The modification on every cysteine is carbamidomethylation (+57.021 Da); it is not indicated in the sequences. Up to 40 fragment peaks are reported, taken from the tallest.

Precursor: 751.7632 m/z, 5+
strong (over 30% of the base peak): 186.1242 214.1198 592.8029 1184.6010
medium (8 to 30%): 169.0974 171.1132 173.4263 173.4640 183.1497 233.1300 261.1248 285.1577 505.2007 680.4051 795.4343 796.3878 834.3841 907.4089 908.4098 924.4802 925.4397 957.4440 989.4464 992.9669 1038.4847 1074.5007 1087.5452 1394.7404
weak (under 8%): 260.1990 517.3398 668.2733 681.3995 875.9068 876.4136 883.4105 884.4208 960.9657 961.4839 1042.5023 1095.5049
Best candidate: NVAVFDTAFHQTM[Oxidation]KPEAFM[Oxidation]YPLPYEDYKELK
Confidence: probable, 90%
Modified residues: oxidation on M13 and oxidation on M19
Error: +1.6 ppm
Intensity explained: 65%
Bond coverage: 10 of 30
Taxon: Fusobacterium nucleatum
Precursor neutral mass: 3753.780 Da
Assignments: {"260.1990": "y2", "517.3398": "y4", "680.4051": "y5", "795.4343": "y6", "924.4802": "y7", "1087.5452": "y8", "1184.6010": "y9", "592.8029": "y9++", "1394.7404": "y11", "214.1198": "b2", "285.1577": "b3", "186.1242": "a2", "171.1132": "VA internal", "233.1300": "YP-CO internal", "261.1248": "YP internal", "505.2007": "PYED internal"}

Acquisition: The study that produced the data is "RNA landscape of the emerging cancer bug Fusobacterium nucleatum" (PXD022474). The sample is from Fusobacterium nucleatum subsp. nucleatum ATCC 23726. Conditions of this sample: strain: ATCC 23726. enzyme=trypsin. The peptide ions were fragmented by HCD; the mass spectrometer was Orbitrap Fusion.